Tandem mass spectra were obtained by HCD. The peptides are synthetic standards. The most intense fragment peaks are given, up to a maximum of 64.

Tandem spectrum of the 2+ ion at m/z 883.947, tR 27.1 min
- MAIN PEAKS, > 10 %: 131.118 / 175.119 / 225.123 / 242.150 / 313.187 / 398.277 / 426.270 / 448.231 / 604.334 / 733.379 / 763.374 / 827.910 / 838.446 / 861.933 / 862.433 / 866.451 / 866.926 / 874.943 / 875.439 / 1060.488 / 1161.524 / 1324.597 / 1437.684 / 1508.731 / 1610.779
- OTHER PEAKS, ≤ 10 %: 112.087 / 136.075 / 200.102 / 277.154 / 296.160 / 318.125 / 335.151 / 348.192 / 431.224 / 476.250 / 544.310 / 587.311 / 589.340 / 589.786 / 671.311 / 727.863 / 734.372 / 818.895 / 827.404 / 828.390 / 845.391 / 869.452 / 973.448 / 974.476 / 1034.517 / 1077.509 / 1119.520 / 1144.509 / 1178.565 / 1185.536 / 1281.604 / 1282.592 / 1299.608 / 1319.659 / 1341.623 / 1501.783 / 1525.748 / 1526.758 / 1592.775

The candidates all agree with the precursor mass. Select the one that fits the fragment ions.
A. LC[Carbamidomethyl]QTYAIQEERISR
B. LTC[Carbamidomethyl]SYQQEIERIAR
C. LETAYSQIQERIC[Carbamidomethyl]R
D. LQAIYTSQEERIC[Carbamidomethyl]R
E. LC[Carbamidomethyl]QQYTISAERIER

D, namely LQAIYTSQEERIC[Carbamidomethyl]R.

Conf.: near certain
Peak labels:
313.187 b3
242.150 b2
875.439 precursor-NH3^2
1324.597 y10-NH3
874.943 precursor-H2O^2
175.119 y1
1161.524 y9-NH3
862.433 y6
1060.488 y8-NH3
763.374 y12^2
1508.731 y12-NH3
604.334 y4
448.231 y3
426.270 b4
733.379 y5
1437.684 y11-NH3
398.277 a4
827.910 y13^2+i
225.123 b2-NH3
845.391 y6-NH3
1341.623 y10
335.151 y2
1592.775 b13
727.863 y11^2
1178.565 y9
827.404 y13^2
973.448 y7-NH3
671.311 y10^2
589.786 y9^2
112.087 Imm-R-NH3
136.075 Imm-Y
1077.509 y8
1526.758 y12+i
200.102 internal-QA
476.250 internal-QAIY
296.160 b3-NH3
1319.659 b11
818.895 y13-NH3^2
318.125 y2-NH3
1525.748 y12
1034.517 b9
348.192 internal-AIY
587.311 y4-NH3
589.340 b5
277.154 internal-IY